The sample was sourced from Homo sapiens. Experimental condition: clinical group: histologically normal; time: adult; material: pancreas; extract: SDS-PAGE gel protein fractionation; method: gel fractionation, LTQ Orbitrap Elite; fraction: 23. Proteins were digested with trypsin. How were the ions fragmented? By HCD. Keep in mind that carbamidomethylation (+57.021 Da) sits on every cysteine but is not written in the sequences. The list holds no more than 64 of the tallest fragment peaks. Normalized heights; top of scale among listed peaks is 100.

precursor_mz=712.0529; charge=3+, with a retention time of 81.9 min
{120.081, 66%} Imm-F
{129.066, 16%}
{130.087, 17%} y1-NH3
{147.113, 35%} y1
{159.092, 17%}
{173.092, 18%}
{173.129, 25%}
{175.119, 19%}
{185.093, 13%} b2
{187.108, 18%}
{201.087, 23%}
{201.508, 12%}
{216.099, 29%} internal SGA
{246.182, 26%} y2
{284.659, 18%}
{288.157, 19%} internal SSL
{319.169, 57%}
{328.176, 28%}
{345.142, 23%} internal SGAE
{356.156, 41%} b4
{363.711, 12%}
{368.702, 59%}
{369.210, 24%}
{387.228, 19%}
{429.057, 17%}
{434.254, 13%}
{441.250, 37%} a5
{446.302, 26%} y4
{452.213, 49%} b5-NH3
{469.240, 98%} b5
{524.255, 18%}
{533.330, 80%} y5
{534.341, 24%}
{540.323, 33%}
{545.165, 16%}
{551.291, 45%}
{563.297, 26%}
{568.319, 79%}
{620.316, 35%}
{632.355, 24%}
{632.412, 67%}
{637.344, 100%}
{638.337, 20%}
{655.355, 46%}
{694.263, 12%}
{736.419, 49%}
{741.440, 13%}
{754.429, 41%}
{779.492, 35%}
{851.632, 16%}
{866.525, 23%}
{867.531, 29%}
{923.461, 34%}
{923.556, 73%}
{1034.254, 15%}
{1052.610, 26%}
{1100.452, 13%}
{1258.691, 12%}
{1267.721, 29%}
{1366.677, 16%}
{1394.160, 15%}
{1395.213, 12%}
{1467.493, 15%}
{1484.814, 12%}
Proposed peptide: PSGNLVSVLSGAEGSFVSSLVK
Confidence: 90%
Formula: C94H156N24O32 | Precursor mass error: +2.4 ppm | Cleavages seen: 7 of 21 | Protein match: Regenerating islet-derived protein 3-alpha (REG3A, Q06141) | Residues: 72-93 | Species: Homo sapiens